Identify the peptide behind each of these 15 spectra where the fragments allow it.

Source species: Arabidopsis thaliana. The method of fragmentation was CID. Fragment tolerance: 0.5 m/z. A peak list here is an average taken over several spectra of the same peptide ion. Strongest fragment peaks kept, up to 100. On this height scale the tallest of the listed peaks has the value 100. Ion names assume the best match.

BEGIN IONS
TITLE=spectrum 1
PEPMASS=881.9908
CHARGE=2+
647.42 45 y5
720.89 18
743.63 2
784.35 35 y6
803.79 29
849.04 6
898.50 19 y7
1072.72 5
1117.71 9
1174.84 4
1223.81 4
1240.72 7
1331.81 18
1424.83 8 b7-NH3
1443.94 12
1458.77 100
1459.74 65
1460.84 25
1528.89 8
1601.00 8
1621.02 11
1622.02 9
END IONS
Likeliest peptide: [+304.2054]-QK[+304.2054]NHGMHFR 0.90

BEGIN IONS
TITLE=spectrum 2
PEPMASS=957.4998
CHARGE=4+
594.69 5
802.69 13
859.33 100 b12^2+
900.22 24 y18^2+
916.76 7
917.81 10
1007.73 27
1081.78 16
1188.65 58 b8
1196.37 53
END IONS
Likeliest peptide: [+304.2054]-M[+15.9949]NPLVSLLHLYDVVNAPGVTADVSHM[+15.9949]DTGAVVR 0.60

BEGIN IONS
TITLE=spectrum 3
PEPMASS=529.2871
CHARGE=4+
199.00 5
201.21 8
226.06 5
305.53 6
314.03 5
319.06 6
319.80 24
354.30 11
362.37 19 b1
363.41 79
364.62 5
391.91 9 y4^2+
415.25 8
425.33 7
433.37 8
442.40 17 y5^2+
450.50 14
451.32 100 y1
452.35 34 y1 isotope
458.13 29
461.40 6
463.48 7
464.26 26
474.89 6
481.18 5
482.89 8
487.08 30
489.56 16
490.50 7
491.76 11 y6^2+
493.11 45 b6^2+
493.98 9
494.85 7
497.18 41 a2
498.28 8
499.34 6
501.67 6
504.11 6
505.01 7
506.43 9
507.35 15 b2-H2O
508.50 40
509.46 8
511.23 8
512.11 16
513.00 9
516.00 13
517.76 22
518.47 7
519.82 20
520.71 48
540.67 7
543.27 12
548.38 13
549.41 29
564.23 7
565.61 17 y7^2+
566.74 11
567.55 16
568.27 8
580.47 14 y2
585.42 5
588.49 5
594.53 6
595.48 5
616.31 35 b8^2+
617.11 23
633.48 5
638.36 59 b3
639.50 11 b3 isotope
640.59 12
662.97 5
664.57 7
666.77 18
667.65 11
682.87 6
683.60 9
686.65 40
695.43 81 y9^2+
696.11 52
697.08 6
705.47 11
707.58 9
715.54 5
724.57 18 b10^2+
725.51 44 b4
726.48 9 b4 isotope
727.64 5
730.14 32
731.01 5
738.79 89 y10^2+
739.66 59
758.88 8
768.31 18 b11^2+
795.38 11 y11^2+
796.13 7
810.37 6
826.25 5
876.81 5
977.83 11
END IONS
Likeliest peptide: [+304.2054]-GYISPYFVTDSEK[+304.2054] 0.99

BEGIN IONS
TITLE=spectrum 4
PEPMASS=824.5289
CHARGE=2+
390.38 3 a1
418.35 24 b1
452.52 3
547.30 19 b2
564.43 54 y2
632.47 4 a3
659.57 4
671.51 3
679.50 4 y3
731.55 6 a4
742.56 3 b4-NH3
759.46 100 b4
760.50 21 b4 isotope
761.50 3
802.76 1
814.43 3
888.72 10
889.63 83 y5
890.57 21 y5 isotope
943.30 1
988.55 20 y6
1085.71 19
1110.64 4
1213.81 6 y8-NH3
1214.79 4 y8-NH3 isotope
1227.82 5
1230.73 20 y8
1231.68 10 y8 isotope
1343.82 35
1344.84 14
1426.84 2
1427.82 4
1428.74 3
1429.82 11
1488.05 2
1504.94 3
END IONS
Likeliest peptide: [+304.2054]-IELVPIDLK[+304.2054] 0.99

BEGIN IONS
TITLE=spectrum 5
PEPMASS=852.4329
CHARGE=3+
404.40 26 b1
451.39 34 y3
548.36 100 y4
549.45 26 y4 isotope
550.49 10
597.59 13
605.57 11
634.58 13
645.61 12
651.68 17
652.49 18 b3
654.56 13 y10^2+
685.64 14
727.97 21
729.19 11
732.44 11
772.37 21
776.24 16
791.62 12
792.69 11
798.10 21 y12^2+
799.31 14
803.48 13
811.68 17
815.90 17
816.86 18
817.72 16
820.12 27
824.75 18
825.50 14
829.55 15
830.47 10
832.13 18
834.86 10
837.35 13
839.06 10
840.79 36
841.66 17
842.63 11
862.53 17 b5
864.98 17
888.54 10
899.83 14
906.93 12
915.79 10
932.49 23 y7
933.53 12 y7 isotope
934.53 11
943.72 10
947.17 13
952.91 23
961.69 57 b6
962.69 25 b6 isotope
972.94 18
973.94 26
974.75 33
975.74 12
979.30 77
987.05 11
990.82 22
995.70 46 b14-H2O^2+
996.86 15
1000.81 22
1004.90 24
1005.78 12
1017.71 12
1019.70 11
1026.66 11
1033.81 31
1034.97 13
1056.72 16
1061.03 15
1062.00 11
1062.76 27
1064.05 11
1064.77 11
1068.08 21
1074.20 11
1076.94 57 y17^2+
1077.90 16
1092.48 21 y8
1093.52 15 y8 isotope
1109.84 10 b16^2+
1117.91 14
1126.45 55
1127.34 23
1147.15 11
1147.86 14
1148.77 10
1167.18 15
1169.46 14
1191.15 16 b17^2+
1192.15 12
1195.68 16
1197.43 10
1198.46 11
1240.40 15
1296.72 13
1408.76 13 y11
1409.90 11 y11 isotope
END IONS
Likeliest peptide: [+304.2054]-VTFPLVWTNTC[+57.0215]C[+57.0215]SHPLYR 0.99

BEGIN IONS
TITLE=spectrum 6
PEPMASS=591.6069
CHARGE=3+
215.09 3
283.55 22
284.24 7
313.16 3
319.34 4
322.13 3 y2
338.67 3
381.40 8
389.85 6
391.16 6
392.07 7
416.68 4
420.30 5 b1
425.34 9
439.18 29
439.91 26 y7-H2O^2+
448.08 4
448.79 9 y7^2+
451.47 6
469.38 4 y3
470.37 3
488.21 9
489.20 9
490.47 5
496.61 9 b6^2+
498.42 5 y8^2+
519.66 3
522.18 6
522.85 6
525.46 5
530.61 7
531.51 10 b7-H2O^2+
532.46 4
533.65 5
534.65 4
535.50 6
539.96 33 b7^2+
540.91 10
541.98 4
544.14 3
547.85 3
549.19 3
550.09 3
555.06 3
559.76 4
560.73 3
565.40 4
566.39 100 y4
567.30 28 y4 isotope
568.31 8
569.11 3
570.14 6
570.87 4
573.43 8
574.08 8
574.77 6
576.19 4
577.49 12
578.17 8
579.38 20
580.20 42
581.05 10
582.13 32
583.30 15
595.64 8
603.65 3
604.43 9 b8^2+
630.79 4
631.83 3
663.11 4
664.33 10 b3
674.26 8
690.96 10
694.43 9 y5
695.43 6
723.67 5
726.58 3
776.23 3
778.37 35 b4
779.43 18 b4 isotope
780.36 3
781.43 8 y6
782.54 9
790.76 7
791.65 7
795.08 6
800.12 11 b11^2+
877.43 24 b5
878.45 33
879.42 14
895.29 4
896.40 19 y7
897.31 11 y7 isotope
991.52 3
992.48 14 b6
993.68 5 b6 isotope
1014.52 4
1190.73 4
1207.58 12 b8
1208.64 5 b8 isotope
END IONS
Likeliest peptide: [+304.2054]-DDENVN[+0.9840]SQPFM[+15.9949]R 0.95

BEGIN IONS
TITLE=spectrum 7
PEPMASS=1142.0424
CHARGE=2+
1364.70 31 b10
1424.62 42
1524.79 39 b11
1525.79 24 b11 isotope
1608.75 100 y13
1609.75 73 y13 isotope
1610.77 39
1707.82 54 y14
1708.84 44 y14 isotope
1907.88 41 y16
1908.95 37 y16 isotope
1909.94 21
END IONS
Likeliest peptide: [+304.2054]-AAEVGQGFWNC[+57.0215]PC[+57.0215]VPMR 0.90

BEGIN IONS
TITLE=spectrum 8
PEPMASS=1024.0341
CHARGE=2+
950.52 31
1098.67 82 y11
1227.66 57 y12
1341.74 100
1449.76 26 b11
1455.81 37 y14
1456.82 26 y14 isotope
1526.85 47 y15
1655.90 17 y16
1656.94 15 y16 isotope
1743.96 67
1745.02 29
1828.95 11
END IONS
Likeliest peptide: [+304.2054]-SEADIEASLQTPSPAAR 0.90

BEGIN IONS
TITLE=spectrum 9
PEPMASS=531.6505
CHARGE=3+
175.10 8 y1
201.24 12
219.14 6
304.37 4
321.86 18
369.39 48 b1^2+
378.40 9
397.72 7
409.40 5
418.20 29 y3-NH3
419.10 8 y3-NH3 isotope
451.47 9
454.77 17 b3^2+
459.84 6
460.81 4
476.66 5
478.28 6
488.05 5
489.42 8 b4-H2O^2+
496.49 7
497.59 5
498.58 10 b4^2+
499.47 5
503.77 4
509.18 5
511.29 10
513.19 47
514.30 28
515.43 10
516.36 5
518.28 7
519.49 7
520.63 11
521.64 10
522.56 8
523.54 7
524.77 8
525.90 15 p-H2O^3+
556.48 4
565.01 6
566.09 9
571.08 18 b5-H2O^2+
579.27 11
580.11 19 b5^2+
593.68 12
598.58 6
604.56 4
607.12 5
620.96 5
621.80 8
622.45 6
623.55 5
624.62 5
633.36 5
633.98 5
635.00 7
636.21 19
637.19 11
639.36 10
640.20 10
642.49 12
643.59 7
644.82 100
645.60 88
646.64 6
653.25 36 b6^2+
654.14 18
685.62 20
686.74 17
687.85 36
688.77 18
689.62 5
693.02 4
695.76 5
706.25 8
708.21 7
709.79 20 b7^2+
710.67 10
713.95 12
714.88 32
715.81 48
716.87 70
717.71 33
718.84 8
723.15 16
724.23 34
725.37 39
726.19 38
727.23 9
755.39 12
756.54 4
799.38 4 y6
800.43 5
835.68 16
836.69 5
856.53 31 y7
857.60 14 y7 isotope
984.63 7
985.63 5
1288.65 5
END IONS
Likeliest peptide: [+304.2054]-K[+304.2054]GNSYFLR 0.99

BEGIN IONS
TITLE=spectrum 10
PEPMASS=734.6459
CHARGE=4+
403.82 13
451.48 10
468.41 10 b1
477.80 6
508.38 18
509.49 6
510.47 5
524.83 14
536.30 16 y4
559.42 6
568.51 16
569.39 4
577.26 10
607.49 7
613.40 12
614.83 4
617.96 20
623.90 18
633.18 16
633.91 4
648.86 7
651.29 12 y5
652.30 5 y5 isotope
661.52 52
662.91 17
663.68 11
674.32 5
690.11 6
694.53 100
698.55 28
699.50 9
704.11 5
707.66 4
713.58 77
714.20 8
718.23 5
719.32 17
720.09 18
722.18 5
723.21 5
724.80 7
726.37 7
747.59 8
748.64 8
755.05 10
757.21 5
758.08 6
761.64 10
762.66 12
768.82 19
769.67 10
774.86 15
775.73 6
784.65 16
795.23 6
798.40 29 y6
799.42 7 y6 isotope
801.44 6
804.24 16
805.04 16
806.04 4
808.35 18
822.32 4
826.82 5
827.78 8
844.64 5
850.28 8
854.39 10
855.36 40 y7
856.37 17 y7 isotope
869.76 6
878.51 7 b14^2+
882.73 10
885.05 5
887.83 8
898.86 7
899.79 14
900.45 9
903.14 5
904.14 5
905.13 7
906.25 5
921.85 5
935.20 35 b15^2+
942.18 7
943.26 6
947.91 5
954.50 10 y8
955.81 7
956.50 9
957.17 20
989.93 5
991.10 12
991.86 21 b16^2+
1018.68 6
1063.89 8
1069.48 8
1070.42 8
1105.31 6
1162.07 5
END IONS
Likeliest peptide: [+304.2054]-YTQSGGVRPFGLSTLIVGFDPYTR 0.99

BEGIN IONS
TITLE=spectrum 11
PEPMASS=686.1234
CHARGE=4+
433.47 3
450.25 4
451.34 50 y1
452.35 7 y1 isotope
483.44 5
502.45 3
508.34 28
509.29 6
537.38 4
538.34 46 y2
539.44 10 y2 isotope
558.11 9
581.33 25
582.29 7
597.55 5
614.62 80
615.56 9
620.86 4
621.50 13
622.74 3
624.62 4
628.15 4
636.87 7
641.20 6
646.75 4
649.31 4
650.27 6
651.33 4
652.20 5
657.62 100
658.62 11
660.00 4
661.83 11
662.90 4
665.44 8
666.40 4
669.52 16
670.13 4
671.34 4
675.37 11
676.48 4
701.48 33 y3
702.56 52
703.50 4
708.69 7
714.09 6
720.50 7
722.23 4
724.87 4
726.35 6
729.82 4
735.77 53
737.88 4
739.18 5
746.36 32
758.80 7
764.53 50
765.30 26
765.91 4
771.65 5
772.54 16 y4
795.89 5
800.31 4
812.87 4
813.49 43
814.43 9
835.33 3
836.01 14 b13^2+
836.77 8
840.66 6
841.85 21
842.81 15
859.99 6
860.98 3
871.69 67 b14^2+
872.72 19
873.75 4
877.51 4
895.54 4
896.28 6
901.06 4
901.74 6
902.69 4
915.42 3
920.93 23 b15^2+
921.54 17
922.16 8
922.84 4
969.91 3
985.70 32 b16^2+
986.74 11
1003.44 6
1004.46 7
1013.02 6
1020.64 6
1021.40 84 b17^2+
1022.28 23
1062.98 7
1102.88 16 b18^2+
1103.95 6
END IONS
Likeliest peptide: [+304.2054]-LGAAHLGLNQFDEAVEAYSK[+304.2054] 0.99

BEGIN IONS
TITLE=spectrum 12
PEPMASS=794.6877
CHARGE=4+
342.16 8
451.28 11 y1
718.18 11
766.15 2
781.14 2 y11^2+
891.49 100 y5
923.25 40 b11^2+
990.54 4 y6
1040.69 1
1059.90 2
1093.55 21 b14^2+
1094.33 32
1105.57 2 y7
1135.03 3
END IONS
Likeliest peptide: [+304.2054]-K[+304.2054]VYALDAVFDNPEDVPEDVK[+304.2054] 0.90

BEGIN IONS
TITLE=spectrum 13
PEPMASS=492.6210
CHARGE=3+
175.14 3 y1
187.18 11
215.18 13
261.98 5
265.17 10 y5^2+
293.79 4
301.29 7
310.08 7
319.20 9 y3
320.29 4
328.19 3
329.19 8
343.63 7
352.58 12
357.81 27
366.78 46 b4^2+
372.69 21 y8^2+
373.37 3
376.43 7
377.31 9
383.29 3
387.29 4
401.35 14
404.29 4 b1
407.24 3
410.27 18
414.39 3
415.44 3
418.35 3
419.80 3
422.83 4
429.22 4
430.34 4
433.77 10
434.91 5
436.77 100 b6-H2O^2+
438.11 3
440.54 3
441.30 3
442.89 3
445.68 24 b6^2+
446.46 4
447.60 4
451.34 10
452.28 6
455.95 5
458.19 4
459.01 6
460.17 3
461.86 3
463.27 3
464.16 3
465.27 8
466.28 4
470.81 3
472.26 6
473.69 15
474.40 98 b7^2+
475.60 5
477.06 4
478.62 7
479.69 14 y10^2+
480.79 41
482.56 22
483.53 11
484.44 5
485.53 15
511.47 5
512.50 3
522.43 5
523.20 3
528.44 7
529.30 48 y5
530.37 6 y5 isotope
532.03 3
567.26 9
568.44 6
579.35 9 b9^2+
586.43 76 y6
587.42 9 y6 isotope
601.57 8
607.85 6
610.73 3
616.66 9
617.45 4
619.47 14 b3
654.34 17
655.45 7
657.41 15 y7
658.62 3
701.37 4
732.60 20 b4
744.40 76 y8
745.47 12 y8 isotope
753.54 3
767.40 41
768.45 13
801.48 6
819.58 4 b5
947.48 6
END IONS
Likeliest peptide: [+304.2054]-VNTISAGPLGSR 0.99

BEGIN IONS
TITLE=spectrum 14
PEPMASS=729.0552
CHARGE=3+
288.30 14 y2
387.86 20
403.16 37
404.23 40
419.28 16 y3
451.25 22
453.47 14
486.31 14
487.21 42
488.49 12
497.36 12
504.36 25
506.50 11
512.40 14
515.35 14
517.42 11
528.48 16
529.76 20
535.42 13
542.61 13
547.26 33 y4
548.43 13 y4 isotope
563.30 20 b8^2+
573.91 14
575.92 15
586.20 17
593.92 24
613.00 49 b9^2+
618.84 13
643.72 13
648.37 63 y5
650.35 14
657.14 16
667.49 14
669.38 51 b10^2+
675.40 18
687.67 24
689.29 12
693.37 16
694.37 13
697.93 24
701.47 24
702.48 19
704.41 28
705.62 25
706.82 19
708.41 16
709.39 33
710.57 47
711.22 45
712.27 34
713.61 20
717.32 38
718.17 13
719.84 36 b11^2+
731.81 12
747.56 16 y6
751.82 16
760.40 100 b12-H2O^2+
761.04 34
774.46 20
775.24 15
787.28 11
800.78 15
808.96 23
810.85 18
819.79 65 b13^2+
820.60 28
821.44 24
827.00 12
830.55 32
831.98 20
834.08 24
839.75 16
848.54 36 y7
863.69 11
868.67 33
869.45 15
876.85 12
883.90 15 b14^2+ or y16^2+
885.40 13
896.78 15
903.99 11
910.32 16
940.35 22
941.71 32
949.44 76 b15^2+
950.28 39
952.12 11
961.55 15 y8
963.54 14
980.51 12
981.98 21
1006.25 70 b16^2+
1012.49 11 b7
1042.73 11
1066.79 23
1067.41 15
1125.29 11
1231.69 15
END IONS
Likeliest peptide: [+304.2054]-DGM[+15.9949]TATDLVLTVTQMLR 0.90

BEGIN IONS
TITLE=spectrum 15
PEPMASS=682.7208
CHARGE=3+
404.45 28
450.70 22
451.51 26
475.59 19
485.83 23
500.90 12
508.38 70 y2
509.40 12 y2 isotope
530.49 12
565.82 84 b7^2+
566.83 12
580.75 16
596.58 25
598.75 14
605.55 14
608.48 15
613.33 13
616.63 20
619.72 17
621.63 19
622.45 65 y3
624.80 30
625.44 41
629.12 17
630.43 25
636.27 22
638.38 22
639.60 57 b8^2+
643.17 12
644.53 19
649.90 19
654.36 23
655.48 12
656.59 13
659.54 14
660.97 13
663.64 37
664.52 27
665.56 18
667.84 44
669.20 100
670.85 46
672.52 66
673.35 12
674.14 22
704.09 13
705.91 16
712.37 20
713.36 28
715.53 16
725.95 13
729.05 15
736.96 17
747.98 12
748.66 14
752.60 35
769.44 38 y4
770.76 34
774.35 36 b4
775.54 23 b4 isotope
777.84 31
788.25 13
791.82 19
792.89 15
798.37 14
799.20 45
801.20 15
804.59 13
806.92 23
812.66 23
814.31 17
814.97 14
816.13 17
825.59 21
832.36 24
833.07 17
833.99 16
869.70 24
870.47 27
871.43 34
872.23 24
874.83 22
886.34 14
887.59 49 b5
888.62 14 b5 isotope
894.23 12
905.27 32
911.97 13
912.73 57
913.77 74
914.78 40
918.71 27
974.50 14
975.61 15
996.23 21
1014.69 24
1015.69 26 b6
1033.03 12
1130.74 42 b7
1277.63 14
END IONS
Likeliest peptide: [+304.2054]-VQQ[+0.9840]LLQDFFNGK[+304.2054] 0.50 or [+304.2054]-VQ[+0.9840]QLLQDFFNGK[+304.2054] 0.45
Localization is not certain.